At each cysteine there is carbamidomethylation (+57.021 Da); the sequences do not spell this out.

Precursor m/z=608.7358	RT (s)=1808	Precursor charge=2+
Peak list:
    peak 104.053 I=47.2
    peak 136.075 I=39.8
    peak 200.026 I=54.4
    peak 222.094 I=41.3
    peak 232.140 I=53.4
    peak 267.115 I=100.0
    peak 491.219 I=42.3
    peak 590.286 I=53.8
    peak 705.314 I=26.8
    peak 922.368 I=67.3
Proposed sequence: MYGCDVGSDGR
Confidence: 0.99
Other possibilities: none
Modified residues: only the fixed ones
Chemical formula: C47H73N15O19S2
Calculated mass: 1215.4649 Da
Precursor error: -6.4 ppm
Backbone bonds with an ion: 5 of 10
Observed mass: 1215.457 Da
Stretches of unproven order: M1-Y2, G3-C4, G7-D9, G10-R11
Peak assignments: immonium M at 104.053, immonium Y at 136.075, y2 at 232.140, a2 at 267.115, y5 at 491.219, y6 at 590.286, y7 at 705.314, y9 at 922.368

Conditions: Sample origin: Bos taurus. Cells incubated 12 h in RPMI with 20% EV-depleted FCS; EV isolated from supernatant by ultracentrifugation, trypsin-digested; nanoLC-MS/MS on Q Exactive HF with Ultimate 3000; label-free quantification in Progenesis QI, Mascot search. The protease used was trypsin.